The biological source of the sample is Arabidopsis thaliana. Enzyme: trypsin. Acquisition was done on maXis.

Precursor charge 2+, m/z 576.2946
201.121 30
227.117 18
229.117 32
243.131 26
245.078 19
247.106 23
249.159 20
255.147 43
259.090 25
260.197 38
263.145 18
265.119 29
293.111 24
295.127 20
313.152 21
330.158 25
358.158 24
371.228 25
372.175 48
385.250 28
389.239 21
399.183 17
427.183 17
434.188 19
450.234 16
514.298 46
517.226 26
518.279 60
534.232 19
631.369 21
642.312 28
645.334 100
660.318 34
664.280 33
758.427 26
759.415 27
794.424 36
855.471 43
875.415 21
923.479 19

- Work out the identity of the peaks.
  260.197 -> y2 +LK, 389.239 -> y3 +E, 518.279 -> y4 +E, 631.369 -> y5 +I, 794.424 -> y6 +Y, 923.479 -> y7 +E, 229.117 -> b2 +DL, 358.158 -> b3 +E, 371.228 -> y3-H2O, 201.121 -> a2, 372.175 -> internal IEE

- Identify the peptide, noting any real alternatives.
  DLEYIEELK
Estimated confidence: firm, 99%
Competing matches: none close

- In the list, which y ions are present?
  y2, y3, y4, y5, y6 and y7.